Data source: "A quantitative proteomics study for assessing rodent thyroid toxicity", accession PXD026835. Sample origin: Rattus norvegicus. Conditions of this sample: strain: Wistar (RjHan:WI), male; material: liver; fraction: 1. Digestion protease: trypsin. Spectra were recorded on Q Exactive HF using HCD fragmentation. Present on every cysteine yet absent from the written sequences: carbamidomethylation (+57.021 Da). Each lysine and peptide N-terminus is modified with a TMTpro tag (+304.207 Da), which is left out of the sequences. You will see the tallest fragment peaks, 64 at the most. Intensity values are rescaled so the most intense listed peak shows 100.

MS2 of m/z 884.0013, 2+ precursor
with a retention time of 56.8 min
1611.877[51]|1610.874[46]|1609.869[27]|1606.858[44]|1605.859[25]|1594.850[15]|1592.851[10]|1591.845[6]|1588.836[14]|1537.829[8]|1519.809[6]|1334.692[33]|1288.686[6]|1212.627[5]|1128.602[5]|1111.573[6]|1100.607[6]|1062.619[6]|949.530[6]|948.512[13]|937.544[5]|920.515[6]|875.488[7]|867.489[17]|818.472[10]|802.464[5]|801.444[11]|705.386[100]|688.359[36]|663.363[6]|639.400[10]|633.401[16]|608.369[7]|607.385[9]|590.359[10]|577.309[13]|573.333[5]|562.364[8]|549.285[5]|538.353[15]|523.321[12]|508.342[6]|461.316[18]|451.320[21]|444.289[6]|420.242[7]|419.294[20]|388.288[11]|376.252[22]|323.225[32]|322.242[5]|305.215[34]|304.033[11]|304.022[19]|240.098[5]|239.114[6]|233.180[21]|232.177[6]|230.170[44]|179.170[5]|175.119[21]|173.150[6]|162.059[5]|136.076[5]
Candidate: REDIFYTSK - firm
Precursor mass error: +1.2 ppm
Intensity explained: 35%
Bonds covered: 8 of 8
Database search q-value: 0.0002
Ion assignments: Imm-Y 136.076, intact tag 305.215, y1 451.320, b1 461.316, y2 538.353, a2 562.364, b2-NH3 573.333, b2 590.359, y3 639.400, b3-NH3 688.359, b3 705.386, b4-NH3 801.444, y4 802.464, b4 818.472, precursor-NH3(2+) 875.488, b5-NH3 948.512, y5 949.530, y6 1062.619, a6 1100.607, b6-NH3 1111.573, b6 1128.602, b7-NH3 1212.627, y8-H2O 1288.686